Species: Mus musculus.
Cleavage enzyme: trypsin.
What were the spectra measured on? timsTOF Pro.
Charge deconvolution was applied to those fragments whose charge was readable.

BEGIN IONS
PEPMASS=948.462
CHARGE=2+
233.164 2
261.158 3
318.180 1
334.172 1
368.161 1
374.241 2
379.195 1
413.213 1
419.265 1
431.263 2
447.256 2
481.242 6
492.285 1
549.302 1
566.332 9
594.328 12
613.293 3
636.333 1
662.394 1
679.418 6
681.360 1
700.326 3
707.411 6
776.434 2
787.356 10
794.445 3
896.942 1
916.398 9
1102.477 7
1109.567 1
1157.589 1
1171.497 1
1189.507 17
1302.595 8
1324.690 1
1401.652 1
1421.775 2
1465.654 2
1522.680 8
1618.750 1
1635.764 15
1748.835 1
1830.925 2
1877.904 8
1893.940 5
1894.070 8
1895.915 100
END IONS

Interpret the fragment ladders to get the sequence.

Precursor neutral mass is 1894.909 Da (m/z 948.462, charge state 2+).

Reading the y ions from the C-terminus, with water plus a proton (19.018) as the start:
y ion 413.213: +394.195 = a stretch that the mass alone does not identify
y ion 613.293: +200.080 = a gap (could be A + E, in either order)
y ion 700.326: +87.033 = S
y ion 787.356: +87.030 = S
y ion 916.398: +129.042 = E
y ion 1102.477: +186.079 = W
y ion 1189.507: +87.030 = S
y ion 1302.595: +113.088 = L/I
y ion 1465.654: +163.059 = Y
y ion 1522.680: +57.026 = G
y ion 1635.764: +113.084 = L/I
y ion 1748.835: +113.071 = L/I
Delta mass, final y ion to intact peptide (MH+): 147.08 = F

Start at 1.007 (a proton) and follow the b series from the N-terminus:
b2 261.158: +260.151 = a gap (could be F + L/I, in either order)
b3 374.241: +113.083 = L/I
b4 431.263: +57.022 = G
b5 594.328: +163.065 = Y
b6 707.411: +113.083 = L/I
b7 794.445: +87.034 = S
b9 1109.567: +315.122 = a gap (could be E + W, in either order)

Combined: FLLGYLSWESS[200.080][394.195]. These steps give only the mass of each gap. Any L could be I.

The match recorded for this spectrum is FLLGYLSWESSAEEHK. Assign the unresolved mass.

Gap 200.080 -> AE (200.080)
Gap 394.195 -> EHK (394.196)
Calculated mass 1894.910 Da; observed 1894.909 Da.

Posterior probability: 0.99
Assigned peaks:
ion	m/z
a2	233.164
b2	261.158
b3	374.241
y3	413.213
b4	431.263
int(LLGY)	447.256
a5	566.332
b5	594.328
y5	613.293
a6	679.418
y6	700.326
b6	707.411
b7-H2O	776.434
y7	787.356
b7	794.445
y8	916.398
y9	1102.477
b9	1109.567
y10-H2O	1171.497
y10	1189.507
y11	1302.595
y12	1465.654
y13	1522.680
y14-NH3	1618.750
y14	1635.764
y15	1748.835
prec	1895.915